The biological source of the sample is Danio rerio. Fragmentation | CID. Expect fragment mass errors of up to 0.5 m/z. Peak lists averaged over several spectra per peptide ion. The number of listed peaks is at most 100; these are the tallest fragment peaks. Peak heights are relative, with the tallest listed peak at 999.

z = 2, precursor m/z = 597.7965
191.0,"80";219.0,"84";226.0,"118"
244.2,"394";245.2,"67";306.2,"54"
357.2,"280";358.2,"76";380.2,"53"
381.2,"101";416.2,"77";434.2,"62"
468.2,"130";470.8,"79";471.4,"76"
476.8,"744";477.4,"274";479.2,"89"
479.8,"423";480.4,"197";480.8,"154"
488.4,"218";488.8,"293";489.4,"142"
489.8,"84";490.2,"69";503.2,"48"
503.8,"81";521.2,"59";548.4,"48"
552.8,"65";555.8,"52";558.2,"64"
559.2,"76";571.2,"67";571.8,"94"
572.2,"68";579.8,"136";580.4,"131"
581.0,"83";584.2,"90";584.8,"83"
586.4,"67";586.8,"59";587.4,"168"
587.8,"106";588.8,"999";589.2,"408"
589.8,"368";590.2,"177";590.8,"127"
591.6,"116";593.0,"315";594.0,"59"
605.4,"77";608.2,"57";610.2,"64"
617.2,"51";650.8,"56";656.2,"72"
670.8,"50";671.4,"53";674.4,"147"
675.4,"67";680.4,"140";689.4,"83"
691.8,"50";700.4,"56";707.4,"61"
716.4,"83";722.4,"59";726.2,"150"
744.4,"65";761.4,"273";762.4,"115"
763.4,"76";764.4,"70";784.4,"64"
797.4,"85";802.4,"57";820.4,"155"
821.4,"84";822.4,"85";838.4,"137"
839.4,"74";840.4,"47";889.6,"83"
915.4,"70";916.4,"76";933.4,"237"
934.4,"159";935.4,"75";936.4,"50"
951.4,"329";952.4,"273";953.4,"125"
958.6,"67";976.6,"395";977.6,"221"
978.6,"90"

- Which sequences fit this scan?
  SMSQSSVMLPK, probability 0.99

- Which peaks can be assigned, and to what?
  parent-H2O^2+ 588.8
y9-H2O^2+ 479.8
y9 976.6
y2 244.2
b9 951.4
y9^2+ 488.8
y3 357.2
y7 761.4
b9-H2O 933.4
y9 M+1 977.6
y4 488.4
y5 587.4
b8-H2O 820.4
y6 674.4
b8 838.4
y7 M+1 762.4
y7^2+ 381.2
b2 219.0
b8-H2O M+1 821.4
b7-H2O 689.4
y8 889.6
b4-H2O 416.2
y3 M+1 358.2
b8 M+1 839.4
y9-H2O 958.6
y6 M+1 675.4
y7-NH3 744.4
b4 434.2
b7 707.4
b5 521.2
b6 608.2
b3 306.2
b5-H2O 503.2

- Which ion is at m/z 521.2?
  m/z 521.2 is labelled b5, which refers to the first 5 residues (SMSQS), charge 1+.

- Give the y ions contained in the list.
  y2, y3, y4, y5, y6, y7, y8 and y9.

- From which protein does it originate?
  S-methyl-5'-thioadenosine phosphorylase (mtap, Q7ZV22), residues 269 to 279.

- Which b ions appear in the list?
  b2, b3, b4, b5, b6, b7, b8 and b9.